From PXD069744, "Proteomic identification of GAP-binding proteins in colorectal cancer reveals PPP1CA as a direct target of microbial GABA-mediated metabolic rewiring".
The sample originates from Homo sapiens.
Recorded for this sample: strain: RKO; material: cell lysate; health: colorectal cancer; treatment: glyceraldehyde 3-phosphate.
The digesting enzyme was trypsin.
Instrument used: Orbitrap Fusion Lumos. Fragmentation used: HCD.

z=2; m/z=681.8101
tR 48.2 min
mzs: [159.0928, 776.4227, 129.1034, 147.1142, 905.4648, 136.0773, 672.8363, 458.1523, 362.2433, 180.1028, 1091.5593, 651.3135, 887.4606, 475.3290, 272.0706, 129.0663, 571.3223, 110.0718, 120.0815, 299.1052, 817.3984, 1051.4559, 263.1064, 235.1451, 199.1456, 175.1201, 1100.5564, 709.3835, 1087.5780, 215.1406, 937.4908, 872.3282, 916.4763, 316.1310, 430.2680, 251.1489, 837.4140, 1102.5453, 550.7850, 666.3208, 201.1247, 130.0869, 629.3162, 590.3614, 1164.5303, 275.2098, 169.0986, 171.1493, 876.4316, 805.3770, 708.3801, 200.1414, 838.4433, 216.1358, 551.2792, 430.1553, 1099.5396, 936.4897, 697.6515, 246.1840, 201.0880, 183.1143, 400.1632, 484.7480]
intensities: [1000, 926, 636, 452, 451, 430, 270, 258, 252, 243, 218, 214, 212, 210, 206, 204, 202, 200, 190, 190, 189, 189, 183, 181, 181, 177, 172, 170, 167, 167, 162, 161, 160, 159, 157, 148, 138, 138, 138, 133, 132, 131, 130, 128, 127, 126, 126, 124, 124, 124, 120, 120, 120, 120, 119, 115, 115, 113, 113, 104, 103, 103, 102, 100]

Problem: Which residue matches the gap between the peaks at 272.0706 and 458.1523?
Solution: With a residue mass of 186.0793, tryptophan (W) matches the gap of 186.0817.

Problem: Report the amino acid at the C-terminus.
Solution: K (lysine).

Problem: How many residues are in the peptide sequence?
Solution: Residues: 11.

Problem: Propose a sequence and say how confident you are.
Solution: (-17.03)-QC(+57.02)WEGEDLSKK (0.99)

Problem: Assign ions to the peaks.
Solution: y1+ at 147.11; y2+ at 275.21; y3+ at 362.24; y4+ at 475.33; y5+ at 590.36; y7+ at 776.42; y8+ at 905.46; b2+ at 272.07; b3+ at 458.15; y1-H2O+ at 129.10; y1-NH3+ at 130.09; y8-H2O+ at 887.46; a3+ at 430.16; Imm-W at 159.09

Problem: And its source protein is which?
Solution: Interleukin-13 receptor subunit alpha-2 (IL13RA2, Q14627), residues 329 to 339.

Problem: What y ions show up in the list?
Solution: y1, y2, y3, y4, y5, y7 and y8.

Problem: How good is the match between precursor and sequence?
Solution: Compared with the calculated m/z (681.8034), the error amounts to +9.9 ppm.